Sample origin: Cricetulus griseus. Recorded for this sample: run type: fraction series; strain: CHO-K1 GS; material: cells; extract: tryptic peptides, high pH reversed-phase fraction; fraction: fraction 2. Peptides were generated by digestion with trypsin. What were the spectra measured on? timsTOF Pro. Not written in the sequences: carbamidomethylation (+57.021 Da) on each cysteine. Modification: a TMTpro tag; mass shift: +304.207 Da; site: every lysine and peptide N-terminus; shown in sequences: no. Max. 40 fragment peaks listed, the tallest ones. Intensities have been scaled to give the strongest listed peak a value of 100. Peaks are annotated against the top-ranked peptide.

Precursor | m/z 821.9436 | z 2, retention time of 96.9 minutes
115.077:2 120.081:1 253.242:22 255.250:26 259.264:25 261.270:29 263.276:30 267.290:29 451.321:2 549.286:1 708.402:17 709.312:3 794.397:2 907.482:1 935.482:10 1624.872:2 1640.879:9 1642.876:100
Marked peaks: 1642.876 is parent, 708.402 is y(3), 935.482 is b(5), 709.312 is b(3), 451.321 is y(1), 549.286 is b(2), 907.482 is a(5)
Proposed sequence: DECLLPCK (highly likely)
Modified residues: only the fixed ones | Chemical formula: C58[13C]14H121N13[15N]4O21S2 | Theoretical neutral mass: 1641.8715 Da | Error: +0.7 ppm | Share of listed intensity explained: 43% | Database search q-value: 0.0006 | Residues the ladder does not order: D1-E2, P6-C7